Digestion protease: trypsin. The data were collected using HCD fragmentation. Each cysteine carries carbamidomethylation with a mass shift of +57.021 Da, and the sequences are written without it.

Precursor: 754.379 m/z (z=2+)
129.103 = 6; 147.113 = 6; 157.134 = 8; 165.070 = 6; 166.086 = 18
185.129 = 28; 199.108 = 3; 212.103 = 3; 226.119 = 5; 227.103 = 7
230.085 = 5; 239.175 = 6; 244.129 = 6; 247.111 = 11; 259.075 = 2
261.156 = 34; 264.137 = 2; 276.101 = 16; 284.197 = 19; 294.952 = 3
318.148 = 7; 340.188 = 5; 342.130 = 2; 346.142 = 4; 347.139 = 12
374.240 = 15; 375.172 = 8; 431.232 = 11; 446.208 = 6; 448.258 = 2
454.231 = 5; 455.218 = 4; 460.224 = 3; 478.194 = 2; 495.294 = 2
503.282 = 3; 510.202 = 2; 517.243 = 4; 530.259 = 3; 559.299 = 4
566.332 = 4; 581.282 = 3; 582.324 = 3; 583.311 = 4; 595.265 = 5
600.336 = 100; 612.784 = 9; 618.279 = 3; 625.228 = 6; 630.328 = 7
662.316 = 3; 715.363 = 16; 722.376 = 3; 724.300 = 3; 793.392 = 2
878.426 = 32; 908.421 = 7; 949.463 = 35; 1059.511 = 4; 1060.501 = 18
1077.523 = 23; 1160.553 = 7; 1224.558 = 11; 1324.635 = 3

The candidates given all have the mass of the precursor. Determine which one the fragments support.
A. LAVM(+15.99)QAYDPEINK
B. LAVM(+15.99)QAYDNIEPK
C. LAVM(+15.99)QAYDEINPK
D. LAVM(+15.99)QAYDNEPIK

Option A, LAVM(+15.99)QAYDPEINK.

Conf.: 0.99
Peak identities: 600.336 y5 | 949.463 y8 | 261.156 y2 | 878.426 y7 | 185.129 b2 | 1077.523 y9 | 284.197 b3 | 1060.501 y9-17 | 276.101 int M(+15.99)Q | 715.363 y6 | 374.240 y3 | 347.139 int M(+15.99)QA | 431.232 b4 | 1224.558 y10 | 247.111 int VM(+15.99) | 612.784 y10^2 | 157.134 a2 | 375.172 int VM(+15.99)Q | 227.103 int PE | 318.148 int AVM(+15.99) | 908.421 b8 | 630.328 b6 | 1160.553 y10-64 | 129.103 y1-18 | 446.208 int AVM(+15.99)Q | 147.113 y1 | 244.129 y2-17 | 454.231 int PEIN | 340.188 int PEI | 583.311 y5-17 | 566.332 b6-64 | 1059.511 y9-18 | 662.316 y11^2 | 582.324 y5-18 | 199.108 int PE-28 | 503.282 y4 | 722.376 prec-64^2 | 530.259 y9-18^2 | 478.194 int QAYD | 510.202 int M(+15.99)QAY | 342.130 int DPE | 495.294 b5-64 | 793.392 b7